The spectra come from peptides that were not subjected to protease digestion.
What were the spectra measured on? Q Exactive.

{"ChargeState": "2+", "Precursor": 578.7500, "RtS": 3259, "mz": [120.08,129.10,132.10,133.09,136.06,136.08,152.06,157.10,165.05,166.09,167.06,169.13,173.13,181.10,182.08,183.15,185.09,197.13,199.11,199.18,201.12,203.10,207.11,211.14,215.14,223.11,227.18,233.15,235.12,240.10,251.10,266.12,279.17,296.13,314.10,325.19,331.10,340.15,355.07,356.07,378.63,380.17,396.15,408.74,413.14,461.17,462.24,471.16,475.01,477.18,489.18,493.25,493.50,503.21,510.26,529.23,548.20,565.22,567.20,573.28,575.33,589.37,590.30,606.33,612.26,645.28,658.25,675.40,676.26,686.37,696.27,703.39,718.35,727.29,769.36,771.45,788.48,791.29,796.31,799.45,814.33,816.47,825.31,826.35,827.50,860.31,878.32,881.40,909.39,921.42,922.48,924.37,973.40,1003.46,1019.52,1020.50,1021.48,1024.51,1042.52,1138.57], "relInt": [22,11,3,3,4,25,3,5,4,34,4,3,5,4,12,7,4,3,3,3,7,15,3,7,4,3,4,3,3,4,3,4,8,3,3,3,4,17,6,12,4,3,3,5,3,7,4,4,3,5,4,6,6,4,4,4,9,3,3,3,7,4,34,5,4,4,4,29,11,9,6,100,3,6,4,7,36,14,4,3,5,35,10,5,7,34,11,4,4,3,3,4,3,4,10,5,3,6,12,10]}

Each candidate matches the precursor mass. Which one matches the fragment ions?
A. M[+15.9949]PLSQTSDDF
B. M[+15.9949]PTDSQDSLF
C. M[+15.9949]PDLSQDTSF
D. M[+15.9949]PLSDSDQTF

B
The b and y ion matches total 2 for A, 7 for B, 1 for C and 1 for D.

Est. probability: 99%
Ion assignments: y1 at 166.09 | b8-H2O at 860.31 | b7 at 791.29 | b8 at 878.32 | b6 at 676.26 | b5 at 548.20 | y2 at 279.17 | b4 at 461.17 | b7-CH4SO at 727.29 | b8-CH4SO at 814.33 | b6-H2O at 658.25 | b6-CH4SO at 612.26 | b2-CH4SO at 181.10 | b9-H2O at 973.40